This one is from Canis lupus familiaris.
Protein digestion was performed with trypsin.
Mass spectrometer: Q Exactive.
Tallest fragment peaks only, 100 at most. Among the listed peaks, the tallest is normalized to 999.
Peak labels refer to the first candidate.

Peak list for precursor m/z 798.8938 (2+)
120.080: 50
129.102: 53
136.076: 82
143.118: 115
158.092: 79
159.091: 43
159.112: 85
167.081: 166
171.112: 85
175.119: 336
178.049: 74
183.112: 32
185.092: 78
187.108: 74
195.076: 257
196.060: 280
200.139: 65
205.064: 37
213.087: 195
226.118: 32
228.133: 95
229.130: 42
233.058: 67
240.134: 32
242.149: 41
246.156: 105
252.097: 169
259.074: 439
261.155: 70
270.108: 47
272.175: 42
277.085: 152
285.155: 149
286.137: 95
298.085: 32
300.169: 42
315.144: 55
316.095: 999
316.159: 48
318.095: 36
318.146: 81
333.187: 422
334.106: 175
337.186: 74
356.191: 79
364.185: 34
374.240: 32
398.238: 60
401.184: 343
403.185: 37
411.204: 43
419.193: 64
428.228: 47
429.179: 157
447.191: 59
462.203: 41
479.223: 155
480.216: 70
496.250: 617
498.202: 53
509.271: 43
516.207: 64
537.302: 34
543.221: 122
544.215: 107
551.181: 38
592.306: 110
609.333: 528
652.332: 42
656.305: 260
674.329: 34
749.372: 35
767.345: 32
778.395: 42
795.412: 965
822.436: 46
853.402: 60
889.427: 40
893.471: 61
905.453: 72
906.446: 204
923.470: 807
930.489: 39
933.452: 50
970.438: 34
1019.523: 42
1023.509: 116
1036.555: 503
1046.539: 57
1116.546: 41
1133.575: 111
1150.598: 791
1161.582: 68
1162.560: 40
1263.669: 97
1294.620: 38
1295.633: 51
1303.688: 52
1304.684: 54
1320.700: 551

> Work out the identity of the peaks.
  175.119 y1+
  246.156 y2+
  333.187 y3+
  496.250 y4+
  609.333 y5+
  795.412 y6+
  923.470 y7+
  1036.555 y8+
  1150.598 y9+
  1320.700 y11+
  277.085 b2+
  334.106 b3+
  447.191 b4+
  158.092 y1-NH3+
  229.130 y2-NH3+
  316.159 y3-NH3+
  479.223 y4-NH3+
  592.306 y5-NH3+
  905.453 y7-H2O+
  906.446 y7-NH3+
  1019.523 y8-NH3+
  1133.575 y9-NH3+
  1303.688 y11-NH3+
  213.087 b2-CH4SO+
  259.074 b2-H2O+
  270.108 b3-CH4SO+
  316.095 b3-H2O+
  429.179 b4-H2O+
  543.221 b5-H2O+
  656.305 b6-H2O+
  970.438 b8-H2O+
  419.193 a4+
  143.118 internal GL-CO
  171.112 internal GL
  200.139 internal LN-CO
  205.064 internal M[Oxidation]G
  228.133 internal LN
  242.149 internal LQ
  272.175 internal WL-CO
  285.155 internal GLN
  300.169 internal WL
  315.144 internal QW
  318.146 internal M[Oxidation]GL
  356.191 internal NLQ
  364.185 internal LYS
  398.238 internal GLNL
  428.228 internal LQW
  136.076 immonium Y
  159.091 immonium W
  1304.684 y11-NH3+ iso1

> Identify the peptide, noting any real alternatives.
EM[Oxidation]GLNLQWLYSAR - secure, 99%

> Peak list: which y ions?
y1, y2, y3, y4, y5, y6, y7, y8, y9 and y11.

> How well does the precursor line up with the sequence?
The theoretical m/z is 798.8956, which gives an error of -2.2 ppm.

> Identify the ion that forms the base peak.
The ion b3-H2O+ gives the peak at m/z 316.095; it corresponds to the first 3 residues (EMG), charge 1+ after loss of water.

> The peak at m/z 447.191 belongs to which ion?
Ion: b4+. m/z: 447.191. Corresponds to the first 4 residues (EMGL), charge 1+.